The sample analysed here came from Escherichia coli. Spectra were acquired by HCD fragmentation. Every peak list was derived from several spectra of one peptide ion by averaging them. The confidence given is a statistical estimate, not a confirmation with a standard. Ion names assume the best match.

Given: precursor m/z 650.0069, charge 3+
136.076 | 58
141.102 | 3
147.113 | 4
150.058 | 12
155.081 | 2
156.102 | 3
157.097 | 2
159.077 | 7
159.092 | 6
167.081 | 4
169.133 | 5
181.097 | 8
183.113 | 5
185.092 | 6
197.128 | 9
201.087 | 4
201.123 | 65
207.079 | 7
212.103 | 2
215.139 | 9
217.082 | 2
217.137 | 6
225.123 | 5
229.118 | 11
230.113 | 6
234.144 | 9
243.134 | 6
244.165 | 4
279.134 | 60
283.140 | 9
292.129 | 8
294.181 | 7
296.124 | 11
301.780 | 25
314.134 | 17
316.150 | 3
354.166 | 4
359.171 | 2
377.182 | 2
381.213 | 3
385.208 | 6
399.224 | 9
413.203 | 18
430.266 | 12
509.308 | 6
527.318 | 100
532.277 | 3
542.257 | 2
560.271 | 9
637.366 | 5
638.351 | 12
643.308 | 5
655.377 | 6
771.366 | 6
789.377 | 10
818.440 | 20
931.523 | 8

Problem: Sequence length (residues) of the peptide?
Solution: 17 residues.

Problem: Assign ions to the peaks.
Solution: 527.318 [y5], 201.123 [a2], 136.076 [imm(Y)], 818.440 [y7], 413.203 [b4], 314.134 [internal PSE], 430.266 [y4], 638.351 [y6-NH3], 229.118 [b2], 296.124 [internal PSE-H2O], 197.128 [internal PV], 560.271 [internal PSEVF], 234.144 [y2], 931.523 [y8], 292.129 [internal YQ], 294.181 [internal PPV], 185.092 [internal PS], 509.308 [y5-H2O], 655.377 [y6], 385.208 [a4], 230.113 [internal TQ], 169.133 [internal PV-CO], 637.366 [y6-H2O], 167.081 [internal PS-H2O], 147.113 [y1], 381.213 [internal PPVS], 316.150 [internal SEV], 157.097 [internal PS-CO], 212.103 [internal TQ-H2O], 377.182 [internal FTQ], 217.082 [internal SE], 359.171 [internal FTQ-H2O]

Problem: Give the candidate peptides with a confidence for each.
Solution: {"DLPSEVFTQIYQPPVSK": "confident"}

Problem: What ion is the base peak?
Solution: mz=527.318; ion=y5; description=the last 5 residues (PPVSK), charge 1+

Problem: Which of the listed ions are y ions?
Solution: y1, y2, y4, y5, y6, y7 and y8.

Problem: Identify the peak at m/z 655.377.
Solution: The signal at m/z 655.377 is annotated y6: the last 6 residues (QPPVSK), charge 1+.